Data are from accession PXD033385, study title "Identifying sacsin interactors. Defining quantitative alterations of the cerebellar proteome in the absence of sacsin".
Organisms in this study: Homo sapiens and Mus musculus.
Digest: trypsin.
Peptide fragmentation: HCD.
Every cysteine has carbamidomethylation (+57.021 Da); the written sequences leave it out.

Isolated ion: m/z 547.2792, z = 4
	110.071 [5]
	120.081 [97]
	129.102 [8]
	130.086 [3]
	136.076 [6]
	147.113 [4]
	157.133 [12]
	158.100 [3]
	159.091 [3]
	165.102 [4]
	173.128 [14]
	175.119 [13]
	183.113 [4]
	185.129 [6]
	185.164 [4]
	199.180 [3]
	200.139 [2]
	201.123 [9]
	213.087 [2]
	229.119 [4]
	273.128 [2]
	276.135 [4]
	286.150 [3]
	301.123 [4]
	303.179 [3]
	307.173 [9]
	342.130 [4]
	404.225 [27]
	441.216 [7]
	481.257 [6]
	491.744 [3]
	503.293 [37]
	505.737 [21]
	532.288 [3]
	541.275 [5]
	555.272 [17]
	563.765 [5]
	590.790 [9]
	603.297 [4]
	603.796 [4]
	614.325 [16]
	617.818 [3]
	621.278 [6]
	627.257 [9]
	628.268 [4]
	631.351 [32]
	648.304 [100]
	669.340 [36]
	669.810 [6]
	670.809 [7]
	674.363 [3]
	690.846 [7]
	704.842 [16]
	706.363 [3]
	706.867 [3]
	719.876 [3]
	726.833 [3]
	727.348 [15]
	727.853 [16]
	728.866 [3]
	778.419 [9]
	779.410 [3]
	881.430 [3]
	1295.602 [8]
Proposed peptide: FRDLHPDEVADLFQVTQR [firm, 99%]
Calculated monoisotopic mass: 2185.0916 Da
Precursor mass error: -1.8 ppm
From protein: Bis(5'-adenosyl)-triphosphatase (Fhit, O89106)
Location: 47-64
Protein's organism: Mus musculus
Observed mass: 2185.088 Da
Interpreted peaks:
175.119,y1
303.179,y2
404.225,y3
503.293,y4
631.351,y5
778.419,y6
532.288,b4
669.340,b5
881.430,b7
441.216,b7^2
505.737,b8^2
555.272,b9^2
590.790,b10^2
1295.602,b11
648.304,b11^2
704.842,b12^2
286.150,y2-NH3
614.325,y5-NH3
307.173,y5-H2O^2
173.128,int(VT-CO)
183.113,int(VT-H2O)
201.123,int(VT)
213.087,int(PD)
229.119,int(DL)
276.135,int(FQ)
342.130,int(PDE)
627.257,int(PDEVAD)
110.071,imm(H)
120.081,imm(F)